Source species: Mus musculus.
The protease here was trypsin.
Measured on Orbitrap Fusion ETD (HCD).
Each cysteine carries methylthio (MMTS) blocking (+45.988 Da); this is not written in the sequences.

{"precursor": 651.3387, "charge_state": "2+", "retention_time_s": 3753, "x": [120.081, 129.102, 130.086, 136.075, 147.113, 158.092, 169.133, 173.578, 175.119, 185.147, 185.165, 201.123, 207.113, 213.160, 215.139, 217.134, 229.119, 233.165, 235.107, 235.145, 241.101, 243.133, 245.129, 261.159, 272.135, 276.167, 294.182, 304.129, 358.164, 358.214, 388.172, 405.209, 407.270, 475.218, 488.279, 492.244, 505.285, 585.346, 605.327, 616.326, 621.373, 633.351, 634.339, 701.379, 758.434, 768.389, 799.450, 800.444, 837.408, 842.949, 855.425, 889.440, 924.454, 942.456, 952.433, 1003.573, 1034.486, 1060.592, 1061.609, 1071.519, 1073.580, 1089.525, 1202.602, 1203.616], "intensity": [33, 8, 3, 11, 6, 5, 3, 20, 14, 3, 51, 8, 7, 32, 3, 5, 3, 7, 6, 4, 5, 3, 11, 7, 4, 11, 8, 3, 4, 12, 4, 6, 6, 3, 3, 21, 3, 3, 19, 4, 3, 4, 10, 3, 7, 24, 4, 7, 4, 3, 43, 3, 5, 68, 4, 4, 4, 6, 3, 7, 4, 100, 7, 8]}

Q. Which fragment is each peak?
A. 120.081 (imm(F)), 136.075 (imm(Y)), 158.092 (y1-NH3), 175.119 (y1), 185.165 (a2), 201.123 (int LS), 207.113 (int FS-CO), 213.160 (b2), 233.165 (int LF-CO), 235.107 (int FS), 261.159 (int LF), 276.167 (y2), 405.209 (y3), 475.218 (y4-NH3), 492.244 (y4), 605.327 (y5), 768.389 (y6), 837.408 (y7-H2O), 855.425 (y7), 924.454 (y8-H2O), 942.456 (y8), 1071.519 (y9-H2O), 1089.525 (y9), 1202.602 (y10), 1203.616 (y10 13C)

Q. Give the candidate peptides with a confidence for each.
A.
#1 VLFSSYLSETR, secure, 99%

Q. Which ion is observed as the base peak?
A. mz=1089.525; ion=y9; description=the last 9 residues (FSSYLSETR), charge 1+

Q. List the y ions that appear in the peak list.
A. y1, y2, y3, y4, y5, y6, y7, y8, y9 and y10.

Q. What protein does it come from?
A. Epiplakin (Eppk1, Q8R0W0), residues 2649 to 2659.